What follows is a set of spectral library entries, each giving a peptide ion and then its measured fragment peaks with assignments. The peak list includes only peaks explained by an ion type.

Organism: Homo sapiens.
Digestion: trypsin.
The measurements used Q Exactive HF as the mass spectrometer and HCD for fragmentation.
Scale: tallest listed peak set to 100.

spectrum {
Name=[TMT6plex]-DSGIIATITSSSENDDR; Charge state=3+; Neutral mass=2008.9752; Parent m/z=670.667
m/z (Th),Abundance %,Annotation
158.092,15,y1-17
175.119,54,y1
230.170,65,intact tag
290.146,30,y2
489.250,30,b3
574.339,33,a4
602.335,100,b4
715.419,44,b5
735.291,10,y6
786.456,28,b6
822.322,10,y7
869.494,33,b7-18
909.353,12,y8
1010.400,19,y9
}
Confidence in the match: 0.99

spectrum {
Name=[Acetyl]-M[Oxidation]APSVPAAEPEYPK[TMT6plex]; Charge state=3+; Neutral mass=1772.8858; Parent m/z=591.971
m/z (Th),Abundance %,Annotation
115.087,4,int. AA-28
136.076,36,Y immonium
141.102,14,int. AP-28
143.082,4,int. AA
157.097,7,int. PS-28
162.058,5,a1
167.082,15,int. PS-18
169.097,25,int. AP
185.092,8,int. PS
190.053,66,b1
199.108,21,int. EP-28
201.087,4,int. AE
209.092,2,int. EP-18
227.103,34,int. EP
230.170,31,intact tag
237.168,13,y2^2
238.119,16,int. APS-18
240.134,21,int. PAA
256.129,5,int. APS
261.090,17,b2
266.150,11,int. PSV-18
272.124,2,int. AAE
284.160,3,int. PSV
358.143,4,b3
369.177,18,int. PAAE
376.276,37,y1
390.166,4,int. PEY
427.165,5,b4-18
473.328,100,y2
505.277,2,y12^3
523.287,2,int. PSVPAA
526.233,3,b5-18
595.272,2,int. PAAEPE
636.392,17,y3
747.423,3,y4-18
765.435,5,y4
862.487,14,y5
}
Confidence in the match: 0.99

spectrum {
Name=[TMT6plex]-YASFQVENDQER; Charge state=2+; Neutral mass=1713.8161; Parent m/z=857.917
m/z (Th),Abundance %,Annotation
112.087,6,R-17 immonium
120.081,13,F immonium
136.076,7,Y immonium
158.092,16,y1-17
175.119,46,y1
230.170,100,intact tag
276.134,7,int. FQ
365.238,27,a1
393.233,42,b1
414.209,7,y3-18
415.194,9,y3-17
432.220,56,y3
436.275,9,a2
464.271,26,b2
523.308,7,a3
533.293,7,b3-18
547.248,5,y4
551.303,30,b3
644.263,7,y5-17
661.289,14,y5
670.376,13,a4
680.364,6,b4-18
698.371,18,b4
790.331,5,y6
798.435,11,a5
826.429,42,b5
889.402,8,y7
925.497,14,b6
1017.458,5,y8
1054.540,8,b7
1164.527,7,y9
1251.560,11,y10
1283.611,8,b9
1322.598,14,y11
}
Confidence in the match: 0.99

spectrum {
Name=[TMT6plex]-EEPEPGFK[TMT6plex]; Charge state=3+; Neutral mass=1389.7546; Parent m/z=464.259
m/z (Th),Abundance %,Annotation
120.081,24,F immonium
155.081,18,int. PG
199.108,3,int. EP-28
209.092,2,int. EP-18
227.102,5,int. EP
230.170,46,intact tag
331.217,12,a1
339.213,6,y4^2
359.212,37,b1
376.275,44,y1
460.260,29,a2
470.245,6,b2-18
488.255,100,b2
523.344,29,y2
580.366,65,y3
585.308,18,b3
677.418,25,y4
686.355,27,a4
714.350,23,b4
}
Confidence in the match: 0.99